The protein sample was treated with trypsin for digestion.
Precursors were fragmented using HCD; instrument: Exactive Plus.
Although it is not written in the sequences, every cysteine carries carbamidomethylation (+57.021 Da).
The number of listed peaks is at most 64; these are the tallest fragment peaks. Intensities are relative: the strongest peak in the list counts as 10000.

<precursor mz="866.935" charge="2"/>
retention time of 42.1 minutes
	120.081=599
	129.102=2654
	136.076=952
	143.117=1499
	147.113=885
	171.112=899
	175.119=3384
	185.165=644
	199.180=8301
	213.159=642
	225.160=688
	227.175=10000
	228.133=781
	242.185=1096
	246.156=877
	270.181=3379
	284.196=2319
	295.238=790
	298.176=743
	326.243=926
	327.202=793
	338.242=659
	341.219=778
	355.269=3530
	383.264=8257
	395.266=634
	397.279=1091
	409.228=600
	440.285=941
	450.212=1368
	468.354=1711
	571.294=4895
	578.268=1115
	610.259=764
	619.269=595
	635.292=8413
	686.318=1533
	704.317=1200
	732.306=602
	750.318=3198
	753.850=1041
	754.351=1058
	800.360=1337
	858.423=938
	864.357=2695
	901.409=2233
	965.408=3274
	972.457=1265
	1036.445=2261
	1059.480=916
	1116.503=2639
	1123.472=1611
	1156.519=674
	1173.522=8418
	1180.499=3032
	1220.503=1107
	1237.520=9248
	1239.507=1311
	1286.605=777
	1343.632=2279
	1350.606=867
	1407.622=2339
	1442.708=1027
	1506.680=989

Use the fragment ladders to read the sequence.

Neutral precursor mass: 1731.855 Da, from m/z 866.935 at charge 2+.

Here is the y series, read from the C-terminus and starting from water plus a proton (19.018):
y1 175.119: +156.101 = R
y2 246.156: +71.037 = A
y4 450.212: +204.056 = possibly G + M(+15.99) (order not shown)
y? 578.268: +128.056 = possibly Q, or A + G (order not shown)
y? 635.292: +57.024 = G
y? 750.318: +115.026 = D
y? 864.357: +114.039 = N
y? 965.408: +101.051 = T
y? 1036.445: +71.037 = A
y? 1123.472: +87.027 = S
y? 1180.499: +57.027 = G
y? 1237.520: +57.021 = G
y? 1350.606: +113.086 = L/I
y? 1407.622: +57.016 = G
y? 1506.680: +99.058 = V
The whole peptide (MH+) lies 226.18 above the last y ion, matching tentatively L/I + L/I

b ladder as read from the N-terminus, with a proton (1.007) as the base:
b2 227.175: +226.168 = tentatively L/I + L/I
b3 326.243: +99.068 = V
b4 383.264: +57.021 = G

These steps get as far as {226.168}VGLGGSATNDG{128.056}{204.056}AR, leaving the gaps open. Any L could be I.

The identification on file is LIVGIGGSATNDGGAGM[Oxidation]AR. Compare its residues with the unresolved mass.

The gap of 226.168 is LI, calculated 226.168.
The gap of 128.056 is GA, calculated 128.059.
The gap of 204.056 is GM[Oxidation], calculated 204.057.
Calculated mass 1731.857 Da; observed 1731.855 Da.

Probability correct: 99%
Fragment assignments:
internal GI-CO: 143.117
internal GI: 171.112
y1: 175.119
internal IV-CO: 185.165
a2: 199.180
internal IV: 213.159
b2: 227.175
internal GIG: 228.133
y2: 246.156
internal IVG: 270.181
b3: 326.243
internal VGIG: 327.202
a4: 355.269
b4: 383.264
y4: 450.212
y7-CH4SO: 571.294
y6: 578.268
y14-H2O++: 610.259
y14++: 619.269
y7: 635.292
y8-CH4SO: 686.318
y16++: 704.317
y8-H2O: 732.306
y8: 750.318
y17++: 753.850
y17++ 13C: 754.351
y9-CH4SO: 800.360
p-NH3++: 858.423
y9: 864.357
y10-CH4SO: 901.409
y10: 965.408
y11: 1036.445
y12-CH4SO: 1059.480
y13-CH4SO: 1116.503
y12: 1123.472
y14-CH4SO: 1173.522
y13: 1180.499
y14-NH3: 1220.503
y14: 1237.520
y15-CH4SO: 1286.605
y16-CH4SO: 1343.632
y15: 1350.606
y16: 1407.622
y17: 1506.680